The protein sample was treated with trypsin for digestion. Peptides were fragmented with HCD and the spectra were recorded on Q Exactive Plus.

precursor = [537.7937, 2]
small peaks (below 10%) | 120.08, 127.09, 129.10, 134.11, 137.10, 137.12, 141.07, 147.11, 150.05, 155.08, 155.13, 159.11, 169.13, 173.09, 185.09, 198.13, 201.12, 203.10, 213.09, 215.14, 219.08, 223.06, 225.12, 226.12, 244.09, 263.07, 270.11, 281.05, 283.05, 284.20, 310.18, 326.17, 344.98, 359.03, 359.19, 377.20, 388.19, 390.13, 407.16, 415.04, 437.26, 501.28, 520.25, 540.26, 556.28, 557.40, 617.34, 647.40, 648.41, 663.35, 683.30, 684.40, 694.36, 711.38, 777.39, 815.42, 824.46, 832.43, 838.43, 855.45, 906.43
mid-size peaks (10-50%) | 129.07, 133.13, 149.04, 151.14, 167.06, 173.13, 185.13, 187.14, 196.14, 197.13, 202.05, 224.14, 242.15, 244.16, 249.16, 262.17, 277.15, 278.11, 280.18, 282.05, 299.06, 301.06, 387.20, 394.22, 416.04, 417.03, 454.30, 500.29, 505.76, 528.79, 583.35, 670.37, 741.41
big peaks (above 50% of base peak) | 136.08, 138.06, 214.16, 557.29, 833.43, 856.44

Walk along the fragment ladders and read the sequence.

Precursor (2+) at m/z 537.7937: neutral mass 1073.573 Da.

y ladder from the C-terminus, baseline water + proton = 19.018:
y1 151.14: +132.12 = K(+4.03)
y2 280.18: +129.04 = E
y3 394.22: +114.04 = N
y4 557.29: +163.07 = Y
y5 670.37: +113.08 = L/I
y6 833.43: +163.06 = Y
Mass difference, last y ion to MH+: 241.15 = a gap consistent with L/I + Q

The steps fix <241.15>YLYNEK(+4.03), where a mass stands for residues that they leave open. Read L as L or I.

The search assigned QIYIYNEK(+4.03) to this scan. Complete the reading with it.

241.15 = QI (calculated 241.143)
Total: 1073.570 Da calculated, 1073.573 Da from the precursor.

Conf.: firm, 99%
Fragment ions: y1-H2O 133.13 | y1-NH3 134.11 | immonium Y 136.08 | y1 151.14 | a2 214.16 | b2-H2O 224.14 | b2-NH3 225.12 | b2 242.15 | y2-H2O 262.17 | y2 280.18 | y3-NH3 377.20 | b3-H2O 387.20 | b3-NH3 388.19 | y3 394.22 | int(YNE) 407.16 | b4-H2O 500.29 | parent-H2O++ 528.79 | y4-NH3 540.26 | y4 557.29 | b5-H2O 663.35 | y5 670.37 | b6-H2O 777.39 | y6-H2O 815.42 | y6 833.43 | b7-H2O 906.43